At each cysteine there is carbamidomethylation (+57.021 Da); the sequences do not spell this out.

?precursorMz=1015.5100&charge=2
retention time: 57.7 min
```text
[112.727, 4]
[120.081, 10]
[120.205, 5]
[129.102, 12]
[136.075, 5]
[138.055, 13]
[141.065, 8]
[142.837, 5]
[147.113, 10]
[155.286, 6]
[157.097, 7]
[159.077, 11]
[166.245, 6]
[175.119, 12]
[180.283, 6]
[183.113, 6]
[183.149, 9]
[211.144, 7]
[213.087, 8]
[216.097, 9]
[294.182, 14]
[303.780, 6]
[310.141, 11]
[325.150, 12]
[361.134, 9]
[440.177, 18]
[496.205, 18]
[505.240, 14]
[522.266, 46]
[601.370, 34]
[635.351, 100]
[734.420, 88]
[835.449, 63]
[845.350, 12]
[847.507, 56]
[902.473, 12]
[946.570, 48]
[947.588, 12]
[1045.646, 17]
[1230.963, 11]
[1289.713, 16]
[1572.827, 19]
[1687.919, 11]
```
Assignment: GTDSPPDADEVVIVLNNFK - high, 99%
Molecular formula: C89H140N22O32
Monoisotopic mass: 2029.0004 Da
Mass error: +2.5 ppm
Intensity explained: 74%
Organism: Homo sapiens
Neutral mass: 2029.005 Da
Stretches of unproven order: G1-T2, D3-S4, P6-A8, D9-E10
Peaks accounted for:
- y1, 147.11
- y2, 294.18
- y4, 522.27
- y5, 635.35
- y6, 734.42
- y7, 847.51
- y8, 946.57
- y9, 1045.65
- y11, 1289.71
- y14, 1572.83
- y15++, 835.45
- b2, 159.08
- b4, 361.13
- y1-H2O, 129.10
- y4-NH3, 505.24
- b2-H2O, 141.07
- b5-H2O, 440.18
- PD internal, 213.09
- PPD internal, 310.14
- PPDAD internal, 496.21
- immonium F, 120.08

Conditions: Sample origin: Homo sapiens. Fragmentation = HCD.